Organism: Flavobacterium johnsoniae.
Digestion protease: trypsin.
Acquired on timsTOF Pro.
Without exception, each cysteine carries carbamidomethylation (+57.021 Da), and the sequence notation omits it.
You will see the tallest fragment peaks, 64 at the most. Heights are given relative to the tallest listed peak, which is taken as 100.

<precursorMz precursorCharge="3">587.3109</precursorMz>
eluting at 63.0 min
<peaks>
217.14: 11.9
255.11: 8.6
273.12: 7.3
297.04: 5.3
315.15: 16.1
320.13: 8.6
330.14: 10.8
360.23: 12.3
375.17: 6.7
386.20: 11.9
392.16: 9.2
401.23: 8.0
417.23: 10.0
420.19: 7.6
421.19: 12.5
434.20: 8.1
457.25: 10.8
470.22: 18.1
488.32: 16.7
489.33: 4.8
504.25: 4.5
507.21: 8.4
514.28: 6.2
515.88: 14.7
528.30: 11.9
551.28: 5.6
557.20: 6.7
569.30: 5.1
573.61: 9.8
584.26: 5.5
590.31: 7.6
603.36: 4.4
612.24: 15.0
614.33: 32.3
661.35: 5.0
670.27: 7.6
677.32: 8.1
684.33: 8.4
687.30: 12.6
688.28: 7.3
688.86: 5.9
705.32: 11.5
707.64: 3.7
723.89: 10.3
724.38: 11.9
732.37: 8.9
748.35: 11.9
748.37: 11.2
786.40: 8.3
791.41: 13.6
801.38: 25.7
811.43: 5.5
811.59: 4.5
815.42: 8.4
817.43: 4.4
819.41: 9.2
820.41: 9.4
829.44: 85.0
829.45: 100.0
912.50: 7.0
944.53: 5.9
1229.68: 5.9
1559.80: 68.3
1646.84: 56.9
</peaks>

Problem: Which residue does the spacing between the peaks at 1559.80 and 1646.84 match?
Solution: The residue mass of serine (S) is 87.03, which matches the gap of 87.04.

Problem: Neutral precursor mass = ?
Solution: The value is 1758.911 Da, the product of (m/z − 1.00728) and 3.

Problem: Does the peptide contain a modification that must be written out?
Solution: The answer is no.

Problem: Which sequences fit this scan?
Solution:
#1 ISNAFGDLLPEDKVNK 99%

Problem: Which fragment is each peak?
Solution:
mz,ion
360.23,y(3)+
488.32,y(4)+
829.44,y(7)+
528.30,y(9)++
614.33,y(11)++
1559.80,y(14)+
1646.84,y(15)+
386.20,b(4)+
705.32,b(7)+
811.43,y(7)-H2O+
815.42,y(15)-NH3++
687.30,b(7)-H2O+
801.38,b(8)-NH3+
677.32,a(7)+
420.19,int. SNAF
470.22,int. PEDK

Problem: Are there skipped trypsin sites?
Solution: Total missed: 1 (after K13).